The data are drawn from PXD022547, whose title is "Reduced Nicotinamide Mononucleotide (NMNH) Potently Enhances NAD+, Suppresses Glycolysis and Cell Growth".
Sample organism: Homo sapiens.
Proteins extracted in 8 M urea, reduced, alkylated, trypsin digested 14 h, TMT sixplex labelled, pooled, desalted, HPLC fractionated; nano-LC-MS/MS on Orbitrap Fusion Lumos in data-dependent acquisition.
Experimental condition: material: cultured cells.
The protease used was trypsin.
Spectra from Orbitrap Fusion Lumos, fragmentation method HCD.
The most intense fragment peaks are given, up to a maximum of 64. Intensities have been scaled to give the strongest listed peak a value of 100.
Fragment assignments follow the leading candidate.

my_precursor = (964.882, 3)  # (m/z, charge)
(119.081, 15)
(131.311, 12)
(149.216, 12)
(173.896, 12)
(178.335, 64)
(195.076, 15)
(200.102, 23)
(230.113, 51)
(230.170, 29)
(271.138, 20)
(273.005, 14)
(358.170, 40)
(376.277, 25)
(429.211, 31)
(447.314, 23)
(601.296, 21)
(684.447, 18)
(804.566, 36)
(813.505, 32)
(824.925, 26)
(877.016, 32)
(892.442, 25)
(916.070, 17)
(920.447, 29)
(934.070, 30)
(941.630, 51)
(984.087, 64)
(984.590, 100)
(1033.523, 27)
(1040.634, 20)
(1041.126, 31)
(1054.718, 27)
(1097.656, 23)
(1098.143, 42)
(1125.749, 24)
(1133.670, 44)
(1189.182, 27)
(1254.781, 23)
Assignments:
200.102  internal-QA
230.113  b2
230.170  whole tag
271.138  internal-QAA
358.170  b3
376.277  y1
429.211  b4
447.314  y2
684.447  y8^2+
804.566  y3
877.016  y11^2+
941.630  y4
984.087  y13^2+
984.590  y13^2+ 13C
1040.634  y14^2+
1054.718  y5
1097.656  y15^2+
1125.749  y6
1254.781  y7
Candidate peptides:
- TQQAAQANITLQEQIEAIHK[TMT6plex]AK[TMT6plex] [99%]
Modified residues: a TMT 6/10/11-plex tag on K20 and a TMT 6/10/11-plex tag on K22
Elemental formula: C120[13C]8H216N34[15N]2O39
Monoisotopic mass: 2891.6234 Da
Share of listed intensity explained: 57%
Bonds covered: 15 of 21
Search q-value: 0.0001
Source protein: Splicing factor 3A subunit 1 (SF3A1, Q15459)
Taxon: Homo sapiens
Measured neutral mass: 2891.624 Da
Residues whose order the peaks leave open: T1-Q2, A5-A7, T10-L11, Q12-Q14